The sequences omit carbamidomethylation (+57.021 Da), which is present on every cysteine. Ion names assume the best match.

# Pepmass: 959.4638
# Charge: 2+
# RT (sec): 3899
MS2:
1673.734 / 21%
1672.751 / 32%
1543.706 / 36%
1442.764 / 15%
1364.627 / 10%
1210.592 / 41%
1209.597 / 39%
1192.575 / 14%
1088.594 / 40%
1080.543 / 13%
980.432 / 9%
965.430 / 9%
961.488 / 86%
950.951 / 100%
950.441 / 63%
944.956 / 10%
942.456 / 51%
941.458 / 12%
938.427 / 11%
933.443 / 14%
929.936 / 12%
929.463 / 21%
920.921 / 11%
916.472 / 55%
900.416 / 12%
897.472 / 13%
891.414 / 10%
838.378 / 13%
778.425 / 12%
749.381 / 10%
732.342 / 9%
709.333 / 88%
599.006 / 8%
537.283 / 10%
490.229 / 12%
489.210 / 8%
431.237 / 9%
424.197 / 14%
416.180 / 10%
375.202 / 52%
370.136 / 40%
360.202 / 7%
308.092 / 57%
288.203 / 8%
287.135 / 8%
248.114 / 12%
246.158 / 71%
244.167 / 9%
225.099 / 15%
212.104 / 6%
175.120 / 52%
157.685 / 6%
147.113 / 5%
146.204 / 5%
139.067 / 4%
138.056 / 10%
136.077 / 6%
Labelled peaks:
* 175.120 = y1
* 246.158 = y2
* 375.202 = y3
* 490.229 = y4
* 1080.543 = y9
* 1209.597 = y10
* 225.099 = b2
* 424.197 = b4
* 537.283 = b5
* 709.333 = b7
* 838.378 = b8
* 1672.751 = b15
* 1192.575 = y10-NH3
* 1364.627 = y12-NH3
* 950.951 = parent-NH3^2+
* 287.135 = internal SAQ
* 1210.592 = y10 M+1
Assignment: HSAQIGDESFSIRDEAR
Confidence: 99%
Alternative assignments: -
Molecular formula: C79H124N26O30; Calculated mass: 1916.8977 Da; Precursor error: +8.0 ppm; Bonds covered: 9 of 16; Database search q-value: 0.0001; Neutral mass: 1916.913 Da; Order not fixed by the main ion series: H1-S2, A3-Q4, G6-D7, S9-R13

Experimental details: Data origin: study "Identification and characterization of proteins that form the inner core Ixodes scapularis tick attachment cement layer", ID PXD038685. The study's record names Ixodes scapularis and Oryctolagus cuniculus. Conditions of this sample: extract: urea protein extract, trypsin digest. Digestion protease: trypsin. Instrument for these spectra: Q Exactive HF.